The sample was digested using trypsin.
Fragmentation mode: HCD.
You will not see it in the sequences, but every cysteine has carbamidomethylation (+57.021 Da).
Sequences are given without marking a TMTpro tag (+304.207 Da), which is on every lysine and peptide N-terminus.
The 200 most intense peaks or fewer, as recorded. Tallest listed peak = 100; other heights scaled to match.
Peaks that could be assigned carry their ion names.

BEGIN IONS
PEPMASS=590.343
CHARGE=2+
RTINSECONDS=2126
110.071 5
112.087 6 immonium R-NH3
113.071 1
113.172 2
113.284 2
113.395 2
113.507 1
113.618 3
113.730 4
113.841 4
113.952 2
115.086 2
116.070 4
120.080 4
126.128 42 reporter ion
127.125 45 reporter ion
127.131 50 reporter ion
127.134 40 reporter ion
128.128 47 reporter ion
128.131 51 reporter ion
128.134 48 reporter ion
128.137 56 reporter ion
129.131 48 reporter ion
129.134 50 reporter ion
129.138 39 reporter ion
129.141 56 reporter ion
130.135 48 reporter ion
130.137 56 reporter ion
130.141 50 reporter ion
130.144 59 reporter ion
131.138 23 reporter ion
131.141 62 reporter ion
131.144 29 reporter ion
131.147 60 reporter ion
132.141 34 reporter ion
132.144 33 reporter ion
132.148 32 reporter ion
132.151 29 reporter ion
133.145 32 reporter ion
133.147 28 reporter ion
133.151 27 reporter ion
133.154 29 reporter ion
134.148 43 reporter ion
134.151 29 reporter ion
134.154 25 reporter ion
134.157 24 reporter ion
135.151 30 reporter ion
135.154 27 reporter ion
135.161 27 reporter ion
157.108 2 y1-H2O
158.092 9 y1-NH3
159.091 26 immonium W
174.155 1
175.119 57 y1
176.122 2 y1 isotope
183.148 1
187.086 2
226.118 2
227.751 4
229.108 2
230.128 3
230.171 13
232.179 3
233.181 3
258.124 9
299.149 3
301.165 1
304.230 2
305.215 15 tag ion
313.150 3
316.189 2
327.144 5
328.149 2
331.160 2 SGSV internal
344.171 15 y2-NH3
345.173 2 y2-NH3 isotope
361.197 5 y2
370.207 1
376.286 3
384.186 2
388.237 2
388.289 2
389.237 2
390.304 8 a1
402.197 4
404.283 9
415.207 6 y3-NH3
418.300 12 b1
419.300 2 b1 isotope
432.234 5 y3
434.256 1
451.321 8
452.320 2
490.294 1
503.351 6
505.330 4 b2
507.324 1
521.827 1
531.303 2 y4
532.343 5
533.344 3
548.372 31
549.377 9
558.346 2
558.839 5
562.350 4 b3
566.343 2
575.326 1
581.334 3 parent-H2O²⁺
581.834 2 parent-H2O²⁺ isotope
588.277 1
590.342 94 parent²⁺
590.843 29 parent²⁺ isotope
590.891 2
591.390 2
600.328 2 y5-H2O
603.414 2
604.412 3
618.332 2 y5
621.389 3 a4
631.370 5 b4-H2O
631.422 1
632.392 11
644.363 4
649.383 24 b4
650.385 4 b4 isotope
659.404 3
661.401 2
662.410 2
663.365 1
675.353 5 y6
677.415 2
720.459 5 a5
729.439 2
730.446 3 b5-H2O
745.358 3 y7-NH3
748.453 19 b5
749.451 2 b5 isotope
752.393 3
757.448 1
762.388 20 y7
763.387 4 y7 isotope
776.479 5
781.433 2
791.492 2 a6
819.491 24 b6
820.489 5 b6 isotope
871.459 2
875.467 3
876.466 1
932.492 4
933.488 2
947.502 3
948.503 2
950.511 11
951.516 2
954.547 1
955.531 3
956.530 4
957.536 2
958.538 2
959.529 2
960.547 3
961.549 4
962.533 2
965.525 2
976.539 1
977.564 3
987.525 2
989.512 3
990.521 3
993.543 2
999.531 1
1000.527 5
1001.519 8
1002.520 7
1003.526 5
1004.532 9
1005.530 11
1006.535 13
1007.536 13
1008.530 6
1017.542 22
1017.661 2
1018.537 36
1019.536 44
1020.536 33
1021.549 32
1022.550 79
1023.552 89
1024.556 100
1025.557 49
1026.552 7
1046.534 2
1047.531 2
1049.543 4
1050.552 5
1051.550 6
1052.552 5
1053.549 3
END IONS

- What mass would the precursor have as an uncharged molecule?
  Neutral mass: 1178.671 Da; formula: (m/z − 1.00728) × 2.

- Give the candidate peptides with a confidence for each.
  ISGSVAWR (0.99)

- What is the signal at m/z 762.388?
  That's y7 at m/z 762.388, in other words the last 7 residues (SGSVAWR), charge 1+.

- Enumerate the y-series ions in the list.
  y1, y2, y3, y4, y5, y6 and y7.

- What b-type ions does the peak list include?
  b1, b2, b3, b4, b5 and b6.